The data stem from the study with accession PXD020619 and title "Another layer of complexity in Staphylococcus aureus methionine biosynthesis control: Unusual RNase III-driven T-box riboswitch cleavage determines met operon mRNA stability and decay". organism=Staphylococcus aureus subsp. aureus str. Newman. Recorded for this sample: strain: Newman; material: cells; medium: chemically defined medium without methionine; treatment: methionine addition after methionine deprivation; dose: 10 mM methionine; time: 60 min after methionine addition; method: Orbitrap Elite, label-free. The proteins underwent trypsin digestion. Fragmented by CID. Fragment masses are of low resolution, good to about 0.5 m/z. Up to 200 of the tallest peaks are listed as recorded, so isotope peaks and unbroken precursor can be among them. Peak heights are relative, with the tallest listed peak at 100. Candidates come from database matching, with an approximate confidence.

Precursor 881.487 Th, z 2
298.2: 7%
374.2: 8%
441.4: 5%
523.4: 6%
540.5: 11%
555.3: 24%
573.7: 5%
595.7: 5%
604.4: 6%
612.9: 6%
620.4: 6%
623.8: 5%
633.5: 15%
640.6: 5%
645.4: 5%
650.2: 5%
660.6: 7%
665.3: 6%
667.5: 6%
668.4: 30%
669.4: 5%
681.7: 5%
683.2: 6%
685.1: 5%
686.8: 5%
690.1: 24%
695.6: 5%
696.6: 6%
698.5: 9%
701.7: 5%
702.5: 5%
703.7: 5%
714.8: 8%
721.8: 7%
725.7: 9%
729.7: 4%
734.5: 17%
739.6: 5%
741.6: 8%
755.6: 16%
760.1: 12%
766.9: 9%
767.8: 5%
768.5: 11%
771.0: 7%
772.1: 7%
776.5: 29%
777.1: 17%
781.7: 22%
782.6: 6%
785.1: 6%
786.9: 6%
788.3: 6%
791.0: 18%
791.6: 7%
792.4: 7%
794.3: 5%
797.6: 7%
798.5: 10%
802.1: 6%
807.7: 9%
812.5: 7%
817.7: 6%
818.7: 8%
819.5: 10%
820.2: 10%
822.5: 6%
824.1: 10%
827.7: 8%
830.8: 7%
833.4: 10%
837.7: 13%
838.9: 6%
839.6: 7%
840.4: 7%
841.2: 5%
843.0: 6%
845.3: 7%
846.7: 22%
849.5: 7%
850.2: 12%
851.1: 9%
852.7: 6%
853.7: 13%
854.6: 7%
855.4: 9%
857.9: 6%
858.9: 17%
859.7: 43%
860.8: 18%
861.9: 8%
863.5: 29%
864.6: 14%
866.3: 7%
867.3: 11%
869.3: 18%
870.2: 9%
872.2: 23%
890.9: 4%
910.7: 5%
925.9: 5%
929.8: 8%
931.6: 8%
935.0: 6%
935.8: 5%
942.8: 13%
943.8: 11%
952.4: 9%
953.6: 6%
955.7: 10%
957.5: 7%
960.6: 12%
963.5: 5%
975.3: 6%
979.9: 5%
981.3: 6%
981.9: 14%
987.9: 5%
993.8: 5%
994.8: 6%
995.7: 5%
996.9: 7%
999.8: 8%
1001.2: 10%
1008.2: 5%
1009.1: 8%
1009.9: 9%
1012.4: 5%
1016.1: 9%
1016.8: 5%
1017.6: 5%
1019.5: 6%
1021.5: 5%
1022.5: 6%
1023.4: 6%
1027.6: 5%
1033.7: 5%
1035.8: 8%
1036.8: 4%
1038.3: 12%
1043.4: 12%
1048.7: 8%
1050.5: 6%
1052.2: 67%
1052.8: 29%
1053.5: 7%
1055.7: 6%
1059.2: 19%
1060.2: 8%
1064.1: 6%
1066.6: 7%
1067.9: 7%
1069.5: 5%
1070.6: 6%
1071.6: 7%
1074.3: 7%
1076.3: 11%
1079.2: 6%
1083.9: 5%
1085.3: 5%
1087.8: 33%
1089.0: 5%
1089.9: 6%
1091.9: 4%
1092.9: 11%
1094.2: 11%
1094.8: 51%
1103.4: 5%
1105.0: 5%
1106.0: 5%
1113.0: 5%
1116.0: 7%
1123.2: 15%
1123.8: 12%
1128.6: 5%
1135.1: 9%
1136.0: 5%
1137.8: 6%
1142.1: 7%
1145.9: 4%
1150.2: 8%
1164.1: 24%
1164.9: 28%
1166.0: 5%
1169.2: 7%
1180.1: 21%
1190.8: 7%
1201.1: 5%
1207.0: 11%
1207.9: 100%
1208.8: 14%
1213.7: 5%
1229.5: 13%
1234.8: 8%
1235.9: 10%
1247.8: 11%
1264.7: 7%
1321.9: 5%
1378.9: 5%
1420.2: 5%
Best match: NLVNIADKIIIGGGMAY - 95%
Matched intensity: 12%
Specificity: one end was not made by the enzyme
Explained peaks: 1207.9 is b11+, 1094.8 is b10+, 668.4 is y7+, 555.3 is y6+, 1208.8 is y12+, 1247.8 is b12-NH3+, 1137.8 is y11+, 1378.9 is b14+, 669.4 is y7+ M+1